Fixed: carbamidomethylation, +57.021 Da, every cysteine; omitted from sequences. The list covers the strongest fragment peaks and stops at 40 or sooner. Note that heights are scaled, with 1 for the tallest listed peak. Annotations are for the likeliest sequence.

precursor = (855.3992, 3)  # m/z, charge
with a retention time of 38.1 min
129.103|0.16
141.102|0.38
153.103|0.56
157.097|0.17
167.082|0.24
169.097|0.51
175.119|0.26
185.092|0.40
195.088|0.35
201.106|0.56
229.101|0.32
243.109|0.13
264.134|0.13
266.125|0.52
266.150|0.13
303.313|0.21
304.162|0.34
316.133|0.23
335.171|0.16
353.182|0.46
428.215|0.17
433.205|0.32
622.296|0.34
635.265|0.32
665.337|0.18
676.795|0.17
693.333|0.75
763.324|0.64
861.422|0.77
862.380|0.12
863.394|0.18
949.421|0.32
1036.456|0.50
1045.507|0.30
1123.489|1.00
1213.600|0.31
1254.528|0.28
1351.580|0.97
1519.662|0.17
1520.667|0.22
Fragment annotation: 175.119 (y1), 304.162 (y2), 433.205 (y3), 635.265 (y5), 763.324 (y6), 949.421 (y8), 1036.456 (y9), 1123.489 (y10), 1254.528 (y11), 1351.580 (y12), 1519.662 (y14), 195.088 (b2), 266.125 (b3), 622.296 (b7), 693.333 (b8), 861.422 (b10), 1045.507 (b12), 1213.600 (b14), 665.337 (a8), 141.102 (internal-AP-CO), 157.097 (internal-PS-CO), 167.082 (internal-PS-H2O), 169.097 (internal-AP), 185.092 (internal-PS), 201.106 (internal-PM-CO), 229.101 (internal-PM), 266.150 (internal-PAP), 316.133 (internal-PMS), 353.182 (internal-PAPS), 428.215 (internal-PSTAA), 1520.667 (y14 13C)
Proposed sequence: GHAPSTAAPAPSPAPMSSSVQSDEER, 0.99
Modifications: none
Matched intensity: 87%
Cleavages seen: 16 of 25
From protein: Transmembrane protein 163 (Tmem163, Q8C996)
Location: 24-49
Species: Mus musculus
Neutral mass: 2563.176 Da
Residues whose order the peaks leave open: G1-H2, P4-A7, P9-A10, P11-S12, P13-A14, S19-V20, S22-D23

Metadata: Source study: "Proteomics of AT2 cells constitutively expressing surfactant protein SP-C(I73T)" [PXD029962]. Organism of origin: Mus musculus. enzyme=trypsin. MS instrument: Q Exactive HF | fragmentation: HCD.